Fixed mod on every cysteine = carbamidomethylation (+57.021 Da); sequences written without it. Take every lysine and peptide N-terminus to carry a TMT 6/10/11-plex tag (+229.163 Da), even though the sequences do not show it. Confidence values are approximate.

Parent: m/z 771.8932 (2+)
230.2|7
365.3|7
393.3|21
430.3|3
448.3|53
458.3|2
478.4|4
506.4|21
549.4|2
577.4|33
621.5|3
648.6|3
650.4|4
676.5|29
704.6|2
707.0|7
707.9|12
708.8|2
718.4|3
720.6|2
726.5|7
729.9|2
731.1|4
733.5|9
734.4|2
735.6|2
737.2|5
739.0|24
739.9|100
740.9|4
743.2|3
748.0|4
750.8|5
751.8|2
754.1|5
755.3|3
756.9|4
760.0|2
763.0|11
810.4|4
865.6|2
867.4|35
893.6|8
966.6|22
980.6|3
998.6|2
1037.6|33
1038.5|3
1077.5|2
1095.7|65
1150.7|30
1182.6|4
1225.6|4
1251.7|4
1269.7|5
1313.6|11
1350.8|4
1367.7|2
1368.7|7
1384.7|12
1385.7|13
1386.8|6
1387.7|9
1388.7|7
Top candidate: YLAVGCSDSSVR
Chance of being right: 0.99
Mods: only the fixed ones
Elemental formula: C62[13C]4H108N17[15N]O22S
Protein: DDB1- and CUL4-associated factor 6 (DCAF6, Q58WW2)
Species: Homo sapiens
Measured neutral mass: 1541.772 Da
Specificity: one end was not made by the enzyme
Matched peaks:
  448.3 y4
  650.4 y6
  810.4 y7
  867.4 y8
  966.6 y9
  1037.6 y10
  1150.7 y11
  393.3 b1
  506.4 b2
  577.4 b3
  676.5 b4
  733.5 b5
  893.6 b6
  980.6 b7
  1095.7 b8
  1182.6 b9
  1269.7 b10
  1368.7 b11
  430.3 y4-18
  1077.5 b8-18
  1251.7 b10-18
  1350.8 b11-18
  365.3 a1
  478.4 a2
  549.4 a3
  648.6 a4
  865.6 a6
  763.0 prec-18^2+
  734.4 b5 isotope
  1038.5 y10 isotope

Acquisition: This one is from Homo sapiens. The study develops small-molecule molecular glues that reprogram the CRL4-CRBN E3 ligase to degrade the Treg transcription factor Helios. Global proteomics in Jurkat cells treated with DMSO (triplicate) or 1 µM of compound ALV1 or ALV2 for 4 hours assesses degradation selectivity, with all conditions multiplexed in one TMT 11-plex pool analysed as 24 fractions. Sample conditions: run type: fraction series; strain: Jurkat; material: cells; health: T-cell acute lymphoblastic leukemia cell line; time: 4 hours; tmt channels: vehicle (DMSO) x3, ALV1 1 µM, ALV2 1 µM; fraction: 13. Proteolytic enzyme: trypsin. The spectra come from Orbitrap Fusion Lumos, and fragmentation was by CID. Fragment masses are of low resolution, good to about 0.5 m/z.